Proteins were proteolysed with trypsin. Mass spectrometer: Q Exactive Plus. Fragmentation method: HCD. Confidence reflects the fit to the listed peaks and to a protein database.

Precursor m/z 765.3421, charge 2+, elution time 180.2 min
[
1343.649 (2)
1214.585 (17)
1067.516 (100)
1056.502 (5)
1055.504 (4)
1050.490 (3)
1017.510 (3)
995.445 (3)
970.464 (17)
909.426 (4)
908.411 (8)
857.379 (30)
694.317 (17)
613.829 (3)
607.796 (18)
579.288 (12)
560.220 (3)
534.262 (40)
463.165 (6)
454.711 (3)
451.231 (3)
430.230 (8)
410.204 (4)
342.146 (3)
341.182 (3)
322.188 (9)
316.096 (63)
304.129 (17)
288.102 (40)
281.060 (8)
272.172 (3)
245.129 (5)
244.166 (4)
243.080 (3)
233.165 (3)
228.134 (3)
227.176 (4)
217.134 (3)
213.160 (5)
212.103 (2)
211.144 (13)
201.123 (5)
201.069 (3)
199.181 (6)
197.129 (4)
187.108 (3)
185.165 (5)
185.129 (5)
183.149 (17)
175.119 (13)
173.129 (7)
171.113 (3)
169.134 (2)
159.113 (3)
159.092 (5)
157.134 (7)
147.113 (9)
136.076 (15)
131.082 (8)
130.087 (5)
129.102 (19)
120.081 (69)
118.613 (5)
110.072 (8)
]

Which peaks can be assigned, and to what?
175.119 = y1 +R, 322.188 = y2 +F, 451.231 = y3 +E, 579.288 = y4 +Q, 694.317 = y5 +D, 857.379 = y6 +Y, 970.464 = y7 +L, 1067.516 = y8 +P, 534.262 = y8++, 1214.585 = y9 +F, 607.796 = y9++, 316.096 = b2 +SC(nem), 463.165 = b3 +F, 560.220 = b4 +P, 1050.490 = y8-NH3, 288.102 = a2, 183.149 = internal-PL-CO, 211.144 = internal-PL, 217.134 = internal-FP-CO, 245.129 = internal-FP, 120.081 = imm. F, 136.076 = imm. Y

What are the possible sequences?
SC(nem)FPLYDQEFR
Est. probability: 0.99
Competing matches: none

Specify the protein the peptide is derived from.
Protein unc-13 homolog 4B (stac, Q9VBY8), residues 1052 to 1062.

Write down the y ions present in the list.
y1, y2, y3, y4, y5, y6, y7, y8 and y9.

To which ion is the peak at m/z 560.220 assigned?
The peak at m/z 560.220 is the ion b4, which here means the first 4 residues (SCFP), charge 1+.

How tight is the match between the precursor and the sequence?
Error in ppm: +2.6 (calculated m/z 765.3401).